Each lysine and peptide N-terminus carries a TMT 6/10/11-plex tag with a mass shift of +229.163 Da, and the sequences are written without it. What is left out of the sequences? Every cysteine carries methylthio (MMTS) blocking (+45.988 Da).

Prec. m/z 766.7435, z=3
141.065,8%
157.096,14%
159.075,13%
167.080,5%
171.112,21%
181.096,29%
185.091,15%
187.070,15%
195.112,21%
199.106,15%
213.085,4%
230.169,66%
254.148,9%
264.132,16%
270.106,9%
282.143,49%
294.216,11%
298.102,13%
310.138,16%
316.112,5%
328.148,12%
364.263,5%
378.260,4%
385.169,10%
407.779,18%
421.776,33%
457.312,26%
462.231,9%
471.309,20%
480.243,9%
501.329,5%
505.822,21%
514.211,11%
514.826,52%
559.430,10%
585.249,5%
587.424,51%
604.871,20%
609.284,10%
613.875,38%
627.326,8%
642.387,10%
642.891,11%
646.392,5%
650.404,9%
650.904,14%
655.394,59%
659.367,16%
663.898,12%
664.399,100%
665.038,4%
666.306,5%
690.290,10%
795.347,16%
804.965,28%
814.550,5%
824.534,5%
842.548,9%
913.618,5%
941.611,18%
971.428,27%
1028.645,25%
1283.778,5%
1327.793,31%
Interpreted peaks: y7 = 690.290, y10 = 971.428, b1 = 587.424, b1++ = 294.216, b3++ = 378.260, b4 = 842.548, b4++ = 421.776, b5 = 941.611, b5++ = 471.309, b6 = 1028.645, b6++ = 514.826, b8++ = 613.875, b9 = 1327.793, b9++ = 664.399, b12++ = 804.965, y2-H2O = 159.075, b4-H2O = 824.534, b6-H2O++ = 505.822, b8-H2O++ = 604.871, b9-H2O++ = 655.394, a1 = 559.430, a4 = 814.550, a5 = 913.618, SP-CO internal = 157.096, SP-H2O internal = 167.080, PT-CO internal = 171.112, PT-H2O internal = 181.096, SP internal = 185.091, EG internal = 187.070, PP internal = 195.112, PT internal = 199.106, PPS-H2O internal = 264.132, PPS internal = 282.143, EGE-H2O internal = 298.102, PTE-H2O internal = 310.138, EGE internal = 316.112, PTE internal = 328.148, PTEG internal = 385.169, PPSPT internal = 480.243, PTEGE internal = 514.211, PTEGEA internal = 585.249, PPSPTE internal = 609.284, tag ion = 230.169
Best match: KPASVSPTTPPSPTEGEAS (high, 90%)
Mods: only the fixed ones; Molecular formula: C94[13C]8H166N22[15N]2O35; Precursor mass error: -3.0 ppm; Bond coverage: 8 of 18; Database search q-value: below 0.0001; Source protein: Cytoplasmic dynein 1 light intermediate chain 1 (Dync1li1, Q9QXU8)

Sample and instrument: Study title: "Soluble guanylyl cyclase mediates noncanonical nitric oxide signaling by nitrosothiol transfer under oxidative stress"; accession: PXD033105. Species in the dataset: Mus musculus and Rattus norvegicus. Enzyme: trypsin. The instrument used was Q Exactive HF.